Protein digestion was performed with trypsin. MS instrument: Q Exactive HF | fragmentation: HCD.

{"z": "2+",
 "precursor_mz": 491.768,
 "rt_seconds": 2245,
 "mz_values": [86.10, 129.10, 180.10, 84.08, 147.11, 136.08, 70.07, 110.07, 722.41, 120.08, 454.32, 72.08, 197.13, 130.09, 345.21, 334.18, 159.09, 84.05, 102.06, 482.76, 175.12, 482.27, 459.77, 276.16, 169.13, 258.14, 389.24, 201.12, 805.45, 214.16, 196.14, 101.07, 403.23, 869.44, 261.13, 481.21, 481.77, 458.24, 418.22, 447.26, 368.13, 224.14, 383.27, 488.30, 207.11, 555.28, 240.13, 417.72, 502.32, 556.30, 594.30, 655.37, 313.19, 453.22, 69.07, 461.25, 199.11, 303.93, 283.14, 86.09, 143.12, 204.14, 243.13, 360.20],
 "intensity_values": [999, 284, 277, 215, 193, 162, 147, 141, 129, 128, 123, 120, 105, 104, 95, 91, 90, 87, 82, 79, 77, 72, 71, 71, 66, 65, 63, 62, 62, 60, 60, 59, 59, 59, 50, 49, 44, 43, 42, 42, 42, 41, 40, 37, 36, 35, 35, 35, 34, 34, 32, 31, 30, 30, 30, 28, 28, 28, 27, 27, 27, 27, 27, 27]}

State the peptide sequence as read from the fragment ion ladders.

The 2+ precursor at m/z 491.768 corresponds to a neutral mass of 981.521 Da.

y series, reading in from the C-terminus, initial value water plus a proton (19.018):
y1 147.11: +128.09 = K
y2 276.16: +129.05 = E
y3 389.24: +113.08 = L/I
y4 502.32: +113.08 = L/I
y6 722.41: +220.09 = tentatively G + Y, order unknown
y7 869.44: +147.03 = M(+15.99)
Gap between the last y ion and the whole peptide (MH+): 113.09 = L/I

In the b series, reading runs from the N-terminus and begins at a proton (1.007):
b2 261.13: +260.12 = tentatively L/I + M(+15.99), or P + Y, order unknown
b4 481.21: +220.08 = tentatively G + Y, order unknown
b5 594.30: +113.09 = L/I
From: last b ion; to: whole peptide (MH+ - H2O); difference: 370.22 = a gap, not read here

Together the steps give LM[Oxidation]{220.08}LLEK, with each open stretch written as its mass. L = Leu or Ile.

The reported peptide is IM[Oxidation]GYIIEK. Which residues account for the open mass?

The gap of 220.08 is GY, calculated 220.085.
Calculated mass 981.521 Da; observed 981.521 Da.

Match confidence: confident
Annotation: imm E-H2O (84.05) | imm K-NH3 (84.08) | imm L/I (86.10) | imm E (102.06) | y1-H2O (129.10) | y1-NH3 (130.09) | imm Y (136.08) | y1 (147.11) | b2-CH4SO (197.13) | y2-H2O (258.14) | b2 (261.13) | y2 (276.16) | internal-GYI (334.18) | internal-M[Oxidation]GY (368.13) | y3 (389.24) | internal-GYII (447.26) | a4 (453.22) | prec-CH4SO^2+ (459.77) | b4 (481.21) | prec-H2O^2+ (482.76) | y4 (502.32) | b5 (594.30) | y6 (722.41) | y7-CH4SO (805.45) | y7 (869.44)